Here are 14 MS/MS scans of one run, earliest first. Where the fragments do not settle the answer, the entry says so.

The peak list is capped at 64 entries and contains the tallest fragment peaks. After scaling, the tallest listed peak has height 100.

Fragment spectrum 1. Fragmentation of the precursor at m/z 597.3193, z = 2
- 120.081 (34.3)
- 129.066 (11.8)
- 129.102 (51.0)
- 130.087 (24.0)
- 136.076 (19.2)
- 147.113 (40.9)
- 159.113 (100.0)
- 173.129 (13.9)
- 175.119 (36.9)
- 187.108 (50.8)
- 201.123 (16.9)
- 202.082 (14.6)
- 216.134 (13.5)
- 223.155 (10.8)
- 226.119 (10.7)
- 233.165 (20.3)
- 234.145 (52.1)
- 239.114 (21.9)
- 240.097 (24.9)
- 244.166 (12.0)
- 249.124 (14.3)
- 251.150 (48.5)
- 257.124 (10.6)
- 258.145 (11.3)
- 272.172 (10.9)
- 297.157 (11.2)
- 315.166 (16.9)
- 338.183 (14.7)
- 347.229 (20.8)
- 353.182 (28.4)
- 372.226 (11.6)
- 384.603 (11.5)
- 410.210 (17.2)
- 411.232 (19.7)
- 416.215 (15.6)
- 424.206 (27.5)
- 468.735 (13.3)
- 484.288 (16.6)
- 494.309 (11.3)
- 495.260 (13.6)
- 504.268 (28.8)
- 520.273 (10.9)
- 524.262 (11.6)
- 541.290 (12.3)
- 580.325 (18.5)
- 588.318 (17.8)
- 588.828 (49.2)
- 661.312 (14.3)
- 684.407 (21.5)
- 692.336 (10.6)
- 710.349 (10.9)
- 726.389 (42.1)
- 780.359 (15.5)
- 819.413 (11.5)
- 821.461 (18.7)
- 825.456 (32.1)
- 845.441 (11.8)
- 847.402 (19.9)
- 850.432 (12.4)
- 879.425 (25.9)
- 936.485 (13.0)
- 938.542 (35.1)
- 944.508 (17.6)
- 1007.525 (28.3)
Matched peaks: 129.102 = y1-H2O; 130.087 = y1-NH3; 147.113 = y1; 159.113 = a2; 173.129 = int(SL-CO); 187.108 = b2; 201.123 = int(SL); 216.134 = y2-H2O; 223.155 = int(LH-CO); 234.145 = y2; 251.150 = int(LH); 258.145 = b3; 338.183 = int(HSL); 347.229 = y3; 411.232 = y7++; 424.206 = b8++; 484.288 = y4; 495.260 = y9-H2O++; 504.268 = y9++; 524.262 = b10++; 588.318 = parent-H2O++; 684.407 = y6; 692.336 = b7-H2O; 710.349 = b7; 819.413 = a8; 821.461 = y7; 847.402 = b8; 936.485 = y8; 1007.525 = y9
Suggested sequence: SVADHSLHLSK 0.99

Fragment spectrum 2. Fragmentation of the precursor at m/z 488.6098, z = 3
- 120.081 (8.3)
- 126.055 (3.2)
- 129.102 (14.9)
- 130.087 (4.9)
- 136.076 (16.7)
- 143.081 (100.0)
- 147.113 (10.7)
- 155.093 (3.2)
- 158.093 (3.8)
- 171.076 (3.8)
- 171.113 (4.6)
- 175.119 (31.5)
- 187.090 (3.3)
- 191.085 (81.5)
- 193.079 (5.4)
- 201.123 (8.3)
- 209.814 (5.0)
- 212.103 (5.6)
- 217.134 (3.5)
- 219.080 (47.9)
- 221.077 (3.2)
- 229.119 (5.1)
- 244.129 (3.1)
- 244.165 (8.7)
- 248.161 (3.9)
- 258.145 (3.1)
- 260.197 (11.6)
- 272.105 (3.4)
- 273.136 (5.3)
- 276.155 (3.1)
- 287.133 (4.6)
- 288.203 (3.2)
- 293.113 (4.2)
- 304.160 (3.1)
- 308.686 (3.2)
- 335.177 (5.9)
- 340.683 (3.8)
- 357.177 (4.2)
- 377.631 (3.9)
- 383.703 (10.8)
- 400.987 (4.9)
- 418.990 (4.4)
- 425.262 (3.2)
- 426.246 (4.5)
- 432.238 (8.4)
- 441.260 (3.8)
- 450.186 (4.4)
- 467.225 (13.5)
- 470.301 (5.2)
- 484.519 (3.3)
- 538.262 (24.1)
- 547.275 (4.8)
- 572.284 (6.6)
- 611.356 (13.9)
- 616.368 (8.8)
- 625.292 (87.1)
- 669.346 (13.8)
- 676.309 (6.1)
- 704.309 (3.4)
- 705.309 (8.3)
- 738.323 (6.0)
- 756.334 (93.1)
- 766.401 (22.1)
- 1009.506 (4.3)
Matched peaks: 129.102 = y1-H2O; 130.087 = y1-NH3; 147.113 = y1; 201.123 = a2; 229.119 = b2; 248.161 = y2; 308.686 = y6++; 340.683 = b6++; 441.260 = y9++; 616.368 = y6
Suggested sequence: VEEKPPPAPSIATK 0.75

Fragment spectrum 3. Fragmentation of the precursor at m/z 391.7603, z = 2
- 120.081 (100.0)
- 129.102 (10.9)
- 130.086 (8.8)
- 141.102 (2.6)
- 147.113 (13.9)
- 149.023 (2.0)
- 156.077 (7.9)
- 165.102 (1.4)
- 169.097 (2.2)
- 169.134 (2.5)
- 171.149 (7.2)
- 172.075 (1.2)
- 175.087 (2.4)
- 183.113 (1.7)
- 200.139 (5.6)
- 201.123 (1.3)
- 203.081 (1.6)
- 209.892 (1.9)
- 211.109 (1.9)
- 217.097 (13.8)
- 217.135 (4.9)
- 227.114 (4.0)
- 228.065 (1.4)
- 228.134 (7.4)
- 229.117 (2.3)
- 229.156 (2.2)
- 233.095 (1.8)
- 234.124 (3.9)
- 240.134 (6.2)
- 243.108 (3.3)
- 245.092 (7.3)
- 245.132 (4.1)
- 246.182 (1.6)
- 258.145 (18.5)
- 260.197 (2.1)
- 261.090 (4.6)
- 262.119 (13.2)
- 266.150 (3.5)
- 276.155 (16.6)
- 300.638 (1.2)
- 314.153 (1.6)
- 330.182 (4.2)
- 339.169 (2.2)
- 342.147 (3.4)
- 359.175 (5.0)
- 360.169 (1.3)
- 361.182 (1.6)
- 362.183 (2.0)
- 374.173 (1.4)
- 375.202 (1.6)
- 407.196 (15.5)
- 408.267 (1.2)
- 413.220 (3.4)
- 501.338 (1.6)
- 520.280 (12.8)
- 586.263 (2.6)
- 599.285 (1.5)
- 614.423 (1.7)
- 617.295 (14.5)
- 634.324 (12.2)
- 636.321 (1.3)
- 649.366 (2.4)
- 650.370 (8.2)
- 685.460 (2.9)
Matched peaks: 129.102 = y1-H2O; 130.086 = y1-NH3; 141.102 = a2; 147.113 = y1; 169.097 = b2; 229.156 = y2-NH3; 246.182 = y2; 501.338 = y5; 614.423 = y6; 685.460 = y7
Suggested sequence: PALVGVVK 0.80

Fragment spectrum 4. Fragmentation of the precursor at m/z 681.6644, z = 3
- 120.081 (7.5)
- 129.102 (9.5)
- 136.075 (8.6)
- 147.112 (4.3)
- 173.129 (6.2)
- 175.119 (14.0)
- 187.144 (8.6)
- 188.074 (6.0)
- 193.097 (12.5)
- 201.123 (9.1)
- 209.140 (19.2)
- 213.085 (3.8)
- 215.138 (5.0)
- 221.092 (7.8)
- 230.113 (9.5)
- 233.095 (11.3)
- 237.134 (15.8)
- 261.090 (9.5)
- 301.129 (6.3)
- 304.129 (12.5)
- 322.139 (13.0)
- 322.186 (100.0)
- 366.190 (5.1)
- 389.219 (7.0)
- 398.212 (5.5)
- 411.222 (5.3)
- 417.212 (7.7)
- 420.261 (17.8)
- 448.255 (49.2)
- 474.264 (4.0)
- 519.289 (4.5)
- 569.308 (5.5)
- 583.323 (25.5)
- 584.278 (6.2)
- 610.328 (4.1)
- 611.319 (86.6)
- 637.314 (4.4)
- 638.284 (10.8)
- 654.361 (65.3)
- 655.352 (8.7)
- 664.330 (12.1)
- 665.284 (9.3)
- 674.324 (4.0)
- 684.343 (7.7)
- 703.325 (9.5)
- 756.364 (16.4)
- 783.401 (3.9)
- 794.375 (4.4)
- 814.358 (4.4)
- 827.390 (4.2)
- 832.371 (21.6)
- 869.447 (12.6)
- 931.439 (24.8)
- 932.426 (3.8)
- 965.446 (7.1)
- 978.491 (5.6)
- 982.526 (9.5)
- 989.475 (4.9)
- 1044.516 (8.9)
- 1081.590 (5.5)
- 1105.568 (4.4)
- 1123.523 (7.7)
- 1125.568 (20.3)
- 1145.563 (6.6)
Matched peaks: 129.102 = y1-H2O; 147.112 = y1; 233.095 = a2; 261.090 = b2; 398.212 = y3; 584.278 = y5; 637.314 = y6-H2O; 638.284 = y6-NH3; 756.364 = y7; 869.447 = y8; 982.526 = y9; 1081.590 = y10
Suggested sequence: METQEEDVVLLTAGEHNK 0.90

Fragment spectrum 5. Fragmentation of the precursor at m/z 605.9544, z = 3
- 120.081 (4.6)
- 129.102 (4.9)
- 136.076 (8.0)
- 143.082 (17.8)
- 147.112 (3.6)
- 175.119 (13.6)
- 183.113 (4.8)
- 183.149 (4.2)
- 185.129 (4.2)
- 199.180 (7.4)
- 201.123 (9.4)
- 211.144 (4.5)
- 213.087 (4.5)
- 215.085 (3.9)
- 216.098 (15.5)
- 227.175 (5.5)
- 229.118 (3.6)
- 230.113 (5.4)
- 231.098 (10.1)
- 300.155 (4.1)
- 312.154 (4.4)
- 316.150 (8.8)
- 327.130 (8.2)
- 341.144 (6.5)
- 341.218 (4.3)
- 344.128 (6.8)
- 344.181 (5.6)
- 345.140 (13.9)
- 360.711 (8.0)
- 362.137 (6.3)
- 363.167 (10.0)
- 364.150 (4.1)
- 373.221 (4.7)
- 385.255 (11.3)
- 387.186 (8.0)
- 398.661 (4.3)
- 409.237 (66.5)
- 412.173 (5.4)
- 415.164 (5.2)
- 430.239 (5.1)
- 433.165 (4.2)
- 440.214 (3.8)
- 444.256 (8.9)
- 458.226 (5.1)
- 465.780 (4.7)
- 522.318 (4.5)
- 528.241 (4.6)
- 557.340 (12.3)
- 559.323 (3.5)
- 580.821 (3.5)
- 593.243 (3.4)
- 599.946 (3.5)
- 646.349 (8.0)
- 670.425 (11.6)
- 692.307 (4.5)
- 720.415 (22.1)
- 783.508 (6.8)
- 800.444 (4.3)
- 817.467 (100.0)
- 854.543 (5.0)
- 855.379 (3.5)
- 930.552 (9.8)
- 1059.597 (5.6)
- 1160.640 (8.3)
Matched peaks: 175.119 = y1; 216.098 = b2; 559.323 = y5; 599.946 = parent-H2O+++; 646.349 = y6
Suggested sequence: SQNIVTDSSSLSAEAIR + a calcium ion in place of two protons (+37.947 Da) (site open) 0.40

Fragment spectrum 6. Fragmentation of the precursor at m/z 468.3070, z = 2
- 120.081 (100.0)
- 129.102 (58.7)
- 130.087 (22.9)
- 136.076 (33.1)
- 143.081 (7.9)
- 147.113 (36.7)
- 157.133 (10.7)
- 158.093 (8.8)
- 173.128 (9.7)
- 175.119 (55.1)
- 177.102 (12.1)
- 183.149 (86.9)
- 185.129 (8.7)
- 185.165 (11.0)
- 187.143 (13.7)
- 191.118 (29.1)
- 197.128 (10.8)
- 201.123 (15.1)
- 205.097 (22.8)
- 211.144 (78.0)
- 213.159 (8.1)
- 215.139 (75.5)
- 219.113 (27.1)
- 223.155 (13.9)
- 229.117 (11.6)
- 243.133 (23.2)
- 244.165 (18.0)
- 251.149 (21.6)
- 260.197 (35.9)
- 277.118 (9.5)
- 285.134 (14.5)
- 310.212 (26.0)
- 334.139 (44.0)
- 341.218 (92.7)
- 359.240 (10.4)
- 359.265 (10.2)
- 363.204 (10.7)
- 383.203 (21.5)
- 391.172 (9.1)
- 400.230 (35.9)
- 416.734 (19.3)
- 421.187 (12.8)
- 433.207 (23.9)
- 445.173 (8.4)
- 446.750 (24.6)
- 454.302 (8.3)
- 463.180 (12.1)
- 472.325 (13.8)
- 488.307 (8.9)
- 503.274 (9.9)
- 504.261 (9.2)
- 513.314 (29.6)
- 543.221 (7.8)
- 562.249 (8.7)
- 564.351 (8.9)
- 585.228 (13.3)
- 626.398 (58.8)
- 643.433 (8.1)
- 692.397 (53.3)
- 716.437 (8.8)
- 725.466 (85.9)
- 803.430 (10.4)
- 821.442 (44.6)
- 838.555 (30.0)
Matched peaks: 158.093 = y1-NH3; 175.119 = y1; 183.149 = a2; 211.144 = b2; 310.212 = b3; 383.203 = y3-NH3; 400.230 = y3; 513.314 = y4; 626.398 = y5; 725.466 = y6; 838.555 = y7
Suggested sequence: PLVILPQR 0.99

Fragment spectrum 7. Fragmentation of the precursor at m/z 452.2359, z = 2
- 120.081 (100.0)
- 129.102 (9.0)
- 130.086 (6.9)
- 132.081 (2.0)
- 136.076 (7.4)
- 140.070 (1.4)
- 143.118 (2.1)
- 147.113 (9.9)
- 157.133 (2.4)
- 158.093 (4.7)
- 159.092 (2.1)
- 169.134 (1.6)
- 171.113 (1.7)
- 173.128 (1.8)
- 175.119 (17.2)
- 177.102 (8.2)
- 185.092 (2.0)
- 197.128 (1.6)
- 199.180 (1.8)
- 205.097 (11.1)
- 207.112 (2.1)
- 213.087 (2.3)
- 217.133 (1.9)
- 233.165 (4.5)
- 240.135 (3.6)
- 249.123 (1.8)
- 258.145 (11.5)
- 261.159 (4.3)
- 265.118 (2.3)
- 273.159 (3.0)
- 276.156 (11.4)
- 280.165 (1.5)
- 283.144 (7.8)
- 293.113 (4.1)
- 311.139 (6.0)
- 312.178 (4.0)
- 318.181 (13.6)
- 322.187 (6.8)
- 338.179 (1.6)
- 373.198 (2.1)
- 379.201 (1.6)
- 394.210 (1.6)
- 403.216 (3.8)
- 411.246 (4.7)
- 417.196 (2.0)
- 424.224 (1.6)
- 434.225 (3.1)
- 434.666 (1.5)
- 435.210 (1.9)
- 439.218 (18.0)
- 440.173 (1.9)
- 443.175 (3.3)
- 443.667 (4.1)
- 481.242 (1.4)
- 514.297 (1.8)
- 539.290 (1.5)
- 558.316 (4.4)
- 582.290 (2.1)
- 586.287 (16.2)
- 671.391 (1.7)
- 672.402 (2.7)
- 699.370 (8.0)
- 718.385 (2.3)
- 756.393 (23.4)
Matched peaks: 120.081 = imm. F; 129.102 = y1-H2O; 130.086 = y1-NH3; 136.076 = imm. Y; 143.118 = int(GL-CO); 147.113 = y1; 171.113 = int(GL); 177.102 = a2; 205.097 = b2; 233.165 = int(LF-CO); 258.145 = y2-H2O; 261.159 = int(LF); 265.118 = int(YE-CO); 276.156 = y2; 283.144 = int(FY-CO); 293.113 = int(YE); 311.139 = int(FY); 318.181 = b3; 424.224 = int(LFY); 439.218 = y3; 481.242 = int(GLFY); 586.287 = y4; 699.370 = y5; 756.393 = y6
Suggested sequence: FGLFYEK 0.99

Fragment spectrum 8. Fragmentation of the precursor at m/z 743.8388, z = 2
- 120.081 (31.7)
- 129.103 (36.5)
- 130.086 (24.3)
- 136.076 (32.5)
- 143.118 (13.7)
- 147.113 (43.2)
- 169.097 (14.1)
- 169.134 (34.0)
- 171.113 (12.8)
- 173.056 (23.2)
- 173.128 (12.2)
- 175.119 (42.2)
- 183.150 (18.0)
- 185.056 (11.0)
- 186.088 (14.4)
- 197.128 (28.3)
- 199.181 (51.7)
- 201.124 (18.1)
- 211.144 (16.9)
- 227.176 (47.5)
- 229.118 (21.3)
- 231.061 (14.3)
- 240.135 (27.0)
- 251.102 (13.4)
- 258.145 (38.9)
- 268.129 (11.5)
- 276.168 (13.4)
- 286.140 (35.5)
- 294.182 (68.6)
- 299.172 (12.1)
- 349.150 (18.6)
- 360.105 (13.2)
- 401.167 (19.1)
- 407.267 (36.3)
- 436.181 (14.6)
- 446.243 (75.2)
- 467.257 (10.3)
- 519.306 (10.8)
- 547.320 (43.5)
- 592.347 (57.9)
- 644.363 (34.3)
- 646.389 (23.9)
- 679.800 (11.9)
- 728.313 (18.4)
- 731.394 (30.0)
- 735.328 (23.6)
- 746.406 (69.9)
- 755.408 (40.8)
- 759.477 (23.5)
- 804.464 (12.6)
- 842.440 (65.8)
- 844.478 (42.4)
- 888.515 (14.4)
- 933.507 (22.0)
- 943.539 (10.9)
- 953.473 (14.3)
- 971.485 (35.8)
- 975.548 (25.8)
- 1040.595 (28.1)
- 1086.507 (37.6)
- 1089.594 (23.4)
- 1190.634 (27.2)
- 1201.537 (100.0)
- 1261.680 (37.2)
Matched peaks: 120.081 = imm. F; 129.103 = y1-H2O; 130.086 = y1-NH3; 136.076 = imm. Y; 147.113 = y1; 173.056 = b2; 258.145 = a3; 268.129 = b3-H2O; 276.168 = y2-H2O; 286.140 = b3; 294.182 = y2; 299.172 = int(GQI); 349.150 = int(YGQ); 360.105 = int(DDE); 401.167 = b4; 407.267 = y3; 436.181 = int(SYGQ); 446.243 = int(GQIF); 592.347 = y5; 735.328 = parent-NH3++; 755.408 = y6; 842.440 = y7; 953.473 = y8-H2O; 971.485 = y8; 1086.507 = y9; 1201.537 = y10
Suggested sequence: DGIDDESYGQIFK 0.99

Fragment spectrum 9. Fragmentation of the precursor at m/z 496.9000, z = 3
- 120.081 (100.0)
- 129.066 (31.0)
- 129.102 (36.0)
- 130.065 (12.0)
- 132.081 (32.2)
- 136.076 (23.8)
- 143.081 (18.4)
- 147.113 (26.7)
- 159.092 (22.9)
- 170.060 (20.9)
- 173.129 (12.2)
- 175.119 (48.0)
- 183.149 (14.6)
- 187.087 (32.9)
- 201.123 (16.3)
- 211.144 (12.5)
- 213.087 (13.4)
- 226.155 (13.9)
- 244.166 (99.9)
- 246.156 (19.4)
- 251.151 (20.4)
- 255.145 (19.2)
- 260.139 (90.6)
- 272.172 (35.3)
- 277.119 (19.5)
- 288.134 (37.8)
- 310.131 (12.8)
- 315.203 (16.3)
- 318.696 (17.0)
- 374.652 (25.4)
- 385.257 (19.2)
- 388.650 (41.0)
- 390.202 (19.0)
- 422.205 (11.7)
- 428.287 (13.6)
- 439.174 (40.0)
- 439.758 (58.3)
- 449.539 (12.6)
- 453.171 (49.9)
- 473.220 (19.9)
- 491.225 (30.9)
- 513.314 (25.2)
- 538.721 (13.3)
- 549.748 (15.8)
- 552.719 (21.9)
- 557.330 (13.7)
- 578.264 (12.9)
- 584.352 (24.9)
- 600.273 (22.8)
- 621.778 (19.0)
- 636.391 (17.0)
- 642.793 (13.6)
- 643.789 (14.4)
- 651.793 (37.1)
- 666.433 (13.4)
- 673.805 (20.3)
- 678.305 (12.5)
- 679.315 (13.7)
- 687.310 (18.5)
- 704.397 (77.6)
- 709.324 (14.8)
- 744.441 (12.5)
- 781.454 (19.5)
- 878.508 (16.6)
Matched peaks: 120.081 = imm. F; 143.081 = b2; 175.119 = y1; 255.145 = y2-NH3; 272.172 = y2; 385.257 = y3; 449.539 = y11+++; 473.220 = y12+++; 491.225 = parent-NH3+++; 513.314 = y4; 549.748 = y9++; 584.352 = y5; 600.273 = y10++; 673.805 = y11++; 709.324 = y12++
Suggested sequence: AAFTAFEEAQLPR with a calcium ion in place of two protons (+37.947 Da); the site is not settled 0.90

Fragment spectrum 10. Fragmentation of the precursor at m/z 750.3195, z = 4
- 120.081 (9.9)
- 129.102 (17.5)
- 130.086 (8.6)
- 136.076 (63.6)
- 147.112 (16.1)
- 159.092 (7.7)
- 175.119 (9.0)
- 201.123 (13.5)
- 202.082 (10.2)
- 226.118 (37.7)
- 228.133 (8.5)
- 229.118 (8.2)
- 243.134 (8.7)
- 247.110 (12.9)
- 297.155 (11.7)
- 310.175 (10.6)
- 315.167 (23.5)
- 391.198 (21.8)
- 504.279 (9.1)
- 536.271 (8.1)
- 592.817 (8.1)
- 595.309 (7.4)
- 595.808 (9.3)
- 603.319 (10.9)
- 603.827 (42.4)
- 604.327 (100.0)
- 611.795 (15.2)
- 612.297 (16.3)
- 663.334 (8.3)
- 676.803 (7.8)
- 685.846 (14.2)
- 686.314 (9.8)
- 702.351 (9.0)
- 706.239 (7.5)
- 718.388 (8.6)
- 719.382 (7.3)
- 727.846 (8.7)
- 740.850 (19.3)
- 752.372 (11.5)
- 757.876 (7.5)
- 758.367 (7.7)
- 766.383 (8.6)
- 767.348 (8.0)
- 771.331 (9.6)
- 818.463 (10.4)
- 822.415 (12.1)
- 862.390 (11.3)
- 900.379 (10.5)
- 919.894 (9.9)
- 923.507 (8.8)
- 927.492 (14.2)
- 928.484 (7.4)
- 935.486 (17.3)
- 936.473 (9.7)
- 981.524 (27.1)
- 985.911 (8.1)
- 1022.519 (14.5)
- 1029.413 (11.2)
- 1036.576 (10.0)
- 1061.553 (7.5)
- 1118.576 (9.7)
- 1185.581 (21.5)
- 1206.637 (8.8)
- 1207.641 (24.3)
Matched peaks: 129.102 = y1-H2O; 130.086 = y1-NH3; 136.076 = imm. Y; 147.112 = y1; 159.092 = imm. W; 310.175 = y2; 536.271 = y4; 592.817 = y10++; 771.331 = b6; 862.390 = y14++; 900.379 = b7; 919.894 = y15++; 1029.413 = b8
Suggested sequence: KPEDWDEEMDGEWEPPVIQNPEYK and a potassium ion in place of a proton (+37.956 Da), position not fixed by the fragments 0.40

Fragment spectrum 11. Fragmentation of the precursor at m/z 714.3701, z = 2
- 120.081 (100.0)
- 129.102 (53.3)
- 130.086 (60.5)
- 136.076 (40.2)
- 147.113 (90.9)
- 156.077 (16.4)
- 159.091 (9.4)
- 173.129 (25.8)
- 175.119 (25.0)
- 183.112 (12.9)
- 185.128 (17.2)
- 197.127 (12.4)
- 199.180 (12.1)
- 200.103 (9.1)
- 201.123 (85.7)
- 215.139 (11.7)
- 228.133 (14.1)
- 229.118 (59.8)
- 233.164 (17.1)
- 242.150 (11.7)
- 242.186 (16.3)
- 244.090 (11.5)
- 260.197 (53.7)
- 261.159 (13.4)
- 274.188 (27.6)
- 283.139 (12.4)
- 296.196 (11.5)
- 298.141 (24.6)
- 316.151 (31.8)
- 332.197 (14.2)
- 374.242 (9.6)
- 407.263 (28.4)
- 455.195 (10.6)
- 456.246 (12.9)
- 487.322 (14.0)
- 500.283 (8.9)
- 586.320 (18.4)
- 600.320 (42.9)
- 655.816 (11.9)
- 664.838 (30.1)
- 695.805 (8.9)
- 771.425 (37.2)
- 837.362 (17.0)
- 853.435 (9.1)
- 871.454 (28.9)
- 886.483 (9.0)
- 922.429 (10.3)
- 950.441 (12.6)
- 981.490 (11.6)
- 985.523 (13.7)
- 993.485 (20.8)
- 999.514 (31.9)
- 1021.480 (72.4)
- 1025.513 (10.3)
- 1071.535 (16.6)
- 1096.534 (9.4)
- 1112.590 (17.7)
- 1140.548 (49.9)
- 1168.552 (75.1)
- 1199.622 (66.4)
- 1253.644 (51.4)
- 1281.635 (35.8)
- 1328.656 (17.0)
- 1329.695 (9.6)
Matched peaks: 120.081 = imm. F; 129.102 = y1-H2O; 130.086 = y1-NH3; 147.113 = y1; 185.128 = int(IA); 201.123 = a2; 229.118 = b2; 233.164 = int(FL-CO); 242.150 = int(LQ); 242.186 = y2-H2O; 260.197 = y2; 261.159 = int(FL); 298.141 = b3-H2O; 316.151 = b3; 332.197 = int(IAF); 407.263 = y3; 600.320 = y10++; 664.838 = y11++; 837.362 = b7; 853.435 = y7-H2O; 871.454 = y7; 950.441 = b8; 981.490 = y8-H2O; 993.485 = a9; 999.514 = y8; 1021.480 = b9; 1112.590 = y9; 1140.548 = a10; 1168.552 = b10; 1199.622 = y10; 1253.644 = a11; 1281.635 = b11; 1328.656 = y11
Suggested sequence: VESLQEEIAFLK + a sodium ion in place of a proton (+21.982 Da) (site open) 0.90

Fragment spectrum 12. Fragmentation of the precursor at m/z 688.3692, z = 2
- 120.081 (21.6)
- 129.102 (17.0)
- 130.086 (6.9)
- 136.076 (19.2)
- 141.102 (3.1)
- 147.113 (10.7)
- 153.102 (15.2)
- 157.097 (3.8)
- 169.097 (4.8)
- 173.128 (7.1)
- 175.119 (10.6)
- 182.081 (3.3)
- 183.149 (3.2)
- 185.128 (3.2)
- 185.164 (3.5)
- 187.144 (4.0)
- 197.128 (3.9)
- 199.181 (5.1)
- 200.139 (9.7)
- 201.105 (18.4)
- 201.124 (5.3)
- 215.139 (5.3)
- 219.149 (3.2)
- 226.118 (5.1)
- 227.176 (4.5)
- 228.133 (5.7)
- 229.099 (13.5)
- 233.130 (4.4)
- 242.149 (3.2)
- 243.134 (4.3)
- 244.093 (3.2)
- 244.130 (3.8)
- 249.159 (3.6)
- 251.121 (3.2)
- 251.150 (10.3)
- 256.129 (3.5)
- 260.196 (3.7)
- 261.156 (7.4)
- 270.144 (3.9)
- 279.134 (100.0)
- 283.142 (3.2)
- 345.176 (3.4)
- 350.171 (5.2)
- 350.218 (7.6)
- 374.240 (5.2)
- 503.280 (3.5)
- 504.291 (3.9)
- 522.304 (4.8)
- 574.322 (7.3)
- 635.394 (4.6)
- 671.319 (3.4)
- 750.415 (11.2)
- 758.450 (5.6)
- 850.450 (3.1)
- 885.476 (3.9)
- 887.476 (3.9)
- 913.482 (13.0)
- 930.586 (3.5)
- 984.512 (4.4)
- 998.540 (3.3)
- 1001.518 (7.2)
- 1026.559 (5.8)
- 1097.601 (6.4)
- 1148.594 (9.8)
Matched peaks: 136.076 = imm. Y; 182.081 = y1; 251.150 = b2; 279.134 = y2; 350.171 = y3; 350.218 = b3; 504.291 = b5-H2O; 522.304 = b5; 750.415 = b7; 913.482 = b8; 1026.559 = b9; 1097.601 = b10
Suggested sequence: LHVTALDYLAPY 0.99

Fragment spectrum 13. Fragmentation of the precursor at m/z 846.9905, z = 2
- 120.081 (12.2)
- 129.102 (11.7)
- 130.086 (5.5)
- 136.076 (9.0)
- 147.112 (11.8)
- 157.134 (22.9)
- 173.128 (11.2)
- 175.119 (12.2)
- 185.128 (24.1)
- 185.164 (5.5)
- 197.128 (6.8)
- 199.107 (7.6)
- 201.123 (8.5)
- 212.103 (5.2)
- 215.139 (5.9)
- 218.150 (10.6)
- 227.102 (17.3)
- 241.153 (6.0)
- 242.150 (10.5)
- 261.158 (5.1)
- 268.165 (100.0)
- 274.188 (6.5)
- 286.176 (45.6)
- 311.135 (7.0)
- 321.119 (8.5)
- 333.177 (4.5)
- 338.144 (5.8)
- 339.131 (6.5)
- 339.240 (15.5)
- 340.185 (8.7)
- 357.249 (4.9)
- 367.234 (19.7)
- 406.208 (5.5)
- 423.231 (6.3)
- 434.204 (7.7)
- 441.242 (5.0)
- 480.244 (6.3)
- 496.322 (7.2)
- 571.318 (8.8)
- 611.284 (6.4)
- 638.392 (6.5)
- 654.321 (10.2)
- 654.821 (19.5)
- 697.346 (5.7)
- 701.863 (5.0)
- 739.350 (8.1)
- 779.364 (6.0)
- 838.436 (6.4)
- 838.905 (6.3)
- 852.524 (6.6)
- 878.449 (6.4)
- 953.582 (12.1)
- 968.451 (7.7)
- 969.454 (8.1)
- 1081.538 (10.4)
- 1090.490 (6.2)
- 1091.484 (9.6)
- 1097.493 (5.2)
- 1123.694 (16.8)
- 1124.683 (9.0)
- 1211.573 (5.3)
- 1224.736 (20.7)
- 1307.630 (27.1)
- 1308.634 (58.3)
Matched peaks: 129.102 = y1-H2O; 130.086 = y1-NH3; 147.112 = y1; 338.144 = b4-H2O; 339.131 = b4-NH3; 496.322 = y4; 638.392 = y6; 852.524 = y8; 953.582 = y9; 1123.694 = y11; 1224.736 = y12
Suggested sequence: NGPSLTGLTTIAAHLVK 0.90

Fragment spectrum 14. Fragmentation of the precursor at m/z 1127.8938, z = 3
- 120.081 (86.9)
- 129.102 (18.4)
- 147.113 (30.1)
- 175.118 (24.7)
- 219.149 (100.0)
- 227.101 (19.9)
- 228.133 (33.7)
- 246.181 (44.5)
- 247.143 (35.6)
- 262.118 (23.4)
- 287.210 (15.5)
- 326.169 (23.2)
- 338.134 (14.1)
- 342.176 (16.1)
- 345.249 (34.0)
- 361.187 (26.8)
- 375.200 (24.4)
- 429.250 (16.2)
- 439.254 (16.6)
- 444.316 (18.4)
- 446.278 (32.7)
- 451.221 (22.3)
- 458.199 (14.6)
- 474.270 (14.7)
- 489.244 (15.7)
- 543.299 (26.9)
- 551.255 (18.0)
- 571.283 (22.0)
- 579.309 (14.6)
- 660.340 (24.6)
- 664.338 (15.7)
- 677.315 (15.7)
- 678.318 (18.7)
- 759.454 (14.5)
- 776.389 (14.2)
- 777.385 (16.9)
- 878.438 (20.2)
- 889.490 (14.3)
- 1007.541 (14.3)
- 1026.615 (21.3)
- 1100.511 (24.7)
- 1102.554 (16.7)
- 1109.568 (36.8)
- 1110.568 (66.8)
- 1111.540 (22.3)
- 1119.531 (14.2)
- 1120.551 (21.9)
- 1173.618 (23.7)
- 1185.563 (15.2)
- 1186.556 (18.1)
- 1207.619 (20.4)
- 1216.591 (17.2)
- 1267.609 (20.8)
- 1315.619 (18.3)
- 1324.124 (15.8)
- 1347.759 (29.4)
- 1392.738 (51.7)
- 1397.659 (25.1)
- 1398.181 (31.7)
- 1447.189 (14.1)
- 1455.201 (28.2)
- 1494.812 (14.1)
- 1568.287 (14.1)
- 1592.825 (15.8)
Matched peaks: 120.081 = imm. F; 129.102 = y1-H2O; 147.113 = y1; 219.149 = a2; 228.133 = int(GGL); 246.181 = y2; 247.143 = b2; 342.176 = int(GGLN); 345.249 = y3; 361.187 = b4; 375.200 = int(LNF); 444.316 = y4; 446.278 = a5; 474.270 = b5; 489.244 = int(LNFN); 571.283 = b6-NH3; 759.454 = y7; 1026.615 = y10; 1216.591 = y22++; 1315.619 = y24-NH3++; 1324.124 = y24++; 1347.759 = y13; 1397.659 = y25++; 1494.812 = y14
Suggested sequence: FVGGLNFNTDEQALEDHFSSFGPISEVVVVK 0.90

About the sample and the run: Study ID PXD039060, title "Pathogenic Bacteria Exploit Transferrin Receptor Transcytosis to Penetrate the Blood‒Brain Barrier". Organism(s): Homo sapiens. Sample details: strain: HBMEC (human brain microvascular endothelial cells). Cleaved with trypsin. The mass spectrometer used was Q Exactive HF, with HCD as the fragmentation method.